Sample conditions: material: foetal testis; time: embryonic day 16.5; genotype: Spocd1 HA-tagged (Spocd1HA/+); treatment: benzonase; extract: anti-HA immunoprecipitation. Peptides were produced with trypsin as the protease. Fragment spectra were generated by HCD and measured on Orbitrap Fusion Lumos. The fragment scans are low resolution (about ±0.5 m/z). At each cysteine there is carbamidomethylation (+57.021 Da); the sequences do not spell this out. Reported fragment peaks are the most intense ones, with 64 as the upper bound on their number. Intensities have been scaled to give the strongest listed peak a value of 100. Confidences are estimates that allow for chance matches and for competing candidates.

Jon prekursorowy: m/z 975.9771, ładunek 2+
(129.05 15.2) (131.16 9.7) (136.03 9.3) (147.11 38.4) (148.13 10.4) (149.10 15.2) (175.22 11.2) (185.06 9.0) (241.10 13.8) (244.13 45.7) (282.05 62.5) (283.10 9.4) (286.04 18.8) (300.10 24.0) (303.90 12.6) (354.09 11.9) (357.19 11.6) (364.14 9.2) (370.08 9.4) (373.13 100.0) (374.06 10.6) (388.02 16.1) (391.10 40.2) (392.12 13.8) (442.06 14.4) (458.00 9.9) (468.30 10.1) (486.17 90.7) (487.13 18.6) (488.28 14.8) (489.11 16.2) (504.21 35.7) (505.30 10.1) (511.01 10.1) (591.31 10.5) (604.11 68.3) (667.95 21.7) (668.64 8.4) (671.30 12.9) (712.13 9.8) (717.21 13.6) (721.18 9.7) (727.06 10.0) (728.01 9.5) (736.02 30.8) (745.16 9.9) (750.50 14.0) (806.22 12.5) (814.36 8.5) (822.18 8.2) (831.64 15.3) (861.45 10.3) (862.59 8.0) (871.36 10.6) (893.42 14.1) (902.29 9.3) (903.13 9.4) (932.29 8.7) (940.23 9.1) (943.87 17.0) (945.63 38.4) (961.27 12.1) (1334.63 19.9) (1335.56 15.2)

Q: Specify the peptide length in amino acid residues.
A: Length: 18 residues.

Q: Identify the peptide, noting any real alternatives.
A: (ac)-TCSLLPSEQSSGASFLPK - 0.85; else (ac)-TCSLLPSEQSSGAFSLPK - 0.15
Two adjacent residues could be the other way round.

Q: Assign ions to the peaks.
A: {"147.11": "y1 +K", "244.13": "y2 +P", "357.19": "y3 +L", "591.31": "y5 +SF", "893.42": "y9", "1334.63": "y13", "667.95": "y13++", "391.10": "b3 +(ac)-TCS", "129.05": "y1-H2O", "286.04": "b2-H2O", "373.13": "b3-H2O", "486.17": "b4-H2O", "504.21": "b4 or y4", "374.06": "b3-H2O iso1", "392.12": "b3 iso1", "487.13": "b4-H2O iso1", "1335.56": "y13 iso1"}

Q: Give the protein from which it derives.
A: S100P-binding protein (S100pbp, Q9D5K4), residues 2 to 19.

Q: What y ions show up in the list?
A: y1, y2, y3, y5, y9 and y13.